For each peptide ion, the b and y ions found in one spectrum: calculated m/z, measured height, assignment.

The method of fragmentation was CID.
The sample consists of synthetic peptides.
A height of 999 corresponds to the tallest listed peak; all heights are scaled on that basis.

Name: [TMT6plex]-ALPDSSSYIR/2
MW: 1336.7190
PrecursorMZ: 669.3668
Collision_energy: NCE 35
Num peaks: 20
288.203 10 y2+
301.207 320 b1+
313.169 10 y5++
414.291 350 b2+
451.266 20 y3+
462.725 10 y8++
511.344 10 b3+
519.267 10 y9++
538.298 40 y4+
625.330 70 y5+
626.371 849 b4+
712.362 999 y6+
713.403 340 b5+
800.435 50 b6+
827.389 20 y7+
887.467 70 b7+
924.442 629 y8+
1037.526 140 y9+
1050.531 130 b8+
1163.615 110 b9+

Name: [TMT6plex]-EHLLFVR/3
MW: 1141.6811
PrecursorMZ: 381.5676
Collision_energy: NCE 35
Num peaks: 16
175.119 30 y1+
248.639 230 b2++
267.674 20 y4++
274.187 70 y2+
305.182 539 b3++
324.216 80 y5++
359.213 70 b1+
361.724 200 b4++
392.745 10 y6++
421.256 879 y3+
435.258 30 b5++
496.272 999 b2+
534.340 739 y4+
609.356 190 b3+
647.424 90 y5+
722.440 10 b4+

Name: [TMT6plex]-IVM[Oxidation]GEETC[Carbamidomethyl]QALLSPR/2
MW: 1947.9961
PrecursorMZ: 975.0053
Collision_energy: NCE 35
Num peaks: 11
343.254 999 b1+
359.204 500 y3+
442.323 999 b2+
775.422 999 b5+
904.465 500 b6+
1045.546 500 y9+
1174.589 500 y10+
1360.653 999 y12+
1507.688 500 y13+
1590.807 500 b12+
1606.756 999 y14+

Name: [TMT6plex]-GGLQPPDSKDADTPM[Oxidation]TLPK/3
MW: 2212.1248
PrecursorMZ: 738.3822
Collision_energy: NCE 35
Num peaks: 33
244.166 104 y2+
303.170 21 y5++
344.213 42 b2+
457.297 104 b3+
458.297 83 y4+
495.252 21 y9++
585.356 895 b4+
605.333 62 y5+
612.825 104 b10++
616.813 42 y11++
648.343 62 b11++
660.329 375 y12++
682.409 42 b5+
702.385 270 y6+
705.857 999 b12++
717.843 354 y13++
756.381 62 b13++
766.369 21 y14++
779.461 42 b6+
803.433 187 y7+
804.907 83 b14++
814.895 312 y15++
878.425 125 b15++
894.488 312 b7+
918.460 104 y8+
928.949 62 b16++
935.467 62 y17++
963.977 21 y18++
981.520 62 b8+
985.491 104 b17++
989.497 83 y9+
1104.524 125 y10+
1319.651 83 y12+

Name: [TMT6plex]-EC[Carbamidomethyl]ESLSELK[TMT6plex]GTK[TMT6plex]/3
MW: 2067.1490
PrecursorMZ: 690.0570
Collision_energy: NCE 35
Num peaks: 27
359.213 200 b1+
376.276 280 y1+
446.305 210 y4++
477.323 100 y2+
502.847 999 y5++
519.243 100 b2+
534.345 539 y3+
567.368 230 y6++
610.884 390 y7++
648.286 290 b3+
667.426 230 y8++
710.942 509 y9++
735.318 180 b4+
767.913 729 b9++
775.464 180 y10++
796.424 210 b10++
846.948 320 b11++
848.402 220 b5+
855.479 430 y11++
891.603 200 y4+
935.434 160 b6+
1004.687 70 y5+
1064.477 320 b7+
1133.729 30 y6+
1177.561 130 b8+
1220.761 80 y7+
1534.819 20 b9+

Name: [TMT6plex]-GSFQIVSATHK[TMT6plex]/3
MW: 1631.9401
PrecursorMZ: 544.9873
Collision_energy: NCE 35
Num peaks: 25
188.642 24 y1++
257.171 262 y2++
307.695 119 y3++
343.213 190 y4++
374.224 12 b2+
376.276 999 y1+
386.729 178 y5++
436.264 202 y6++
492.806 83 y7++
513.335 725 y2+
521.292 214 b3+
556.835 131 y8++
614.382 357 y3+
629.343 214 b10++
630.369 59 y9++
649.351 690 b4+
673.885 380 y10++
685.419 238 y4+
762.435 488 b5+
772.451 392 y5+
861.503 226 b6+
871.520 83 y6+
948.535 59 b7+
1019.572 48 b8+
1120.620 95 b9+

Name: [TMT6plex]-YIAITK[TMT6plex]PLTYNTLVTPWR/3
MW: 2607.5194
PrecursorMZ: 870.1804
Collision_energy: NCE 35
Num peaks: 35
386.229 20 y6++
393.234 370 b1+
458.251 140 y3+
506.318 300 b2+
559.299 180 y4+
575.306 999 y9++
577.355 420 b3+
623.402 50 b7++
625.830 10 y10++
658.367 120 y5+
679.944 320 b8++
690.439 280 b4+
730.468 140 b9++
730.898 130 y12++
771.451 120 y6+
791.486 230 b5+
812.000 110 b10++
872.499 10 y7+
909.527 230 y13++
919.545 220 b12++
960.051 480 y14++
976.087 200 b13++
986.542 150 y8+
1016.593 290 y15++
1025.621 420 b14++
1052.112 669 y16++
1076.145 230 b15++
1108.654 609 y17++
1148.744 100 b6+
1149.605 220 y9+
1217.711 190 b17++
1250.653 200 y10+
1363.737 30 y11+
1460.790 679 y12+
1919.095 10 y14+